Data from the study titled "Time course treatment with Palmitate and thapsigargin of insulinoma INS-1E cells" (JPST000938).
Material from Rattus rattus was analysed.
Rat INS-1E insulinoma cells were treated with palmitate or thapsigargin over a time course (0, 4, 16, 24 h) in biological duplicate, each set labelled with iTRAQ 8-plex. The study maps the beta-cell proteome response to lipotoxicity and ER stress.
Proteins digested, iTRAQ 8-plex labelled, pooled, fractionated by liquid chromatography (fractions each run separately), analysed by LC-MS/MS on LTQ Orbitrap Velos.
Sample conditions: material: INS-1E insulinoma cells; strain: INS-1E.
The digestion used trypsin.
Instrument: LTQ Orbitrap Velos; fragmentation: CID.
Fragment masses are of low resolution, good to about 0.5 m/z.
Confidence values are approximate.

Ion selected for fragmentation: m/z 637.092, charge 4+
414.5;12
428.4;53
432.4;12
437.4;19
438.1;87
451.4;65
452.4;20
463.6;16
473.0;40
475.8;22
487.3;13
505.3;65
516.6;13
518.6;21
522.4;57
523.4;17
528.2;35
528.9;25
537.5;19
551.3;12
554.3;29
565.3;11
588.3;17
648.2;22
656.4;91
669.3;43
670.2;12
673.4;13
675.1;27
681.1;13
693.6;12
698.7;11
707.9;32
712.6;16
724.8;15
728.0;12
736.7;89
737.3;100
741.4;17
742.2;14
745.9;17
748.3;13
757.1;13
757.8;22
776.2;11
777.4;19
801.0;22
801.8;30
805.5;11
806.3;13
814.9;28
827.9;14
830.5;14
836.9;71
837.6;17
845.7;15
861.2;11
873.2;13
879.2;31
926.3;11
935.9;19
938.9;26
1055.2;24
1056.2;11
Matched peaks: 451.4 -> y1+ +K(itraq8), 522.4 -> y2+ +A, 669.3 -> y3+ +F, 745.9 -> y10++, 505.3 -> b2+ +(itraq8)-SL, 673.4 -> b4+ +PA, 707.9 -> b11++, 938.9 -> b15++, 487.3 -> b2-H2O+, 452.4 -> y1+ isotope, 523.4 -> y2+ isotope, 670.2 -> y3+ isotope
Proposed sequence: (itraq8)-SLPAS(-h2o)LAEPDFVM(ox)TDFAK(itraq8), low or (itraq8)-S(-h2o)LPASLAEPDFVM(ox)TDFAK(itraq8), very low or (itraq8)-SLPASLAE(-h2o)PDFVM(ox)TDFAK(itraq8), very low
Precursor neutral mass: 2544.339 Da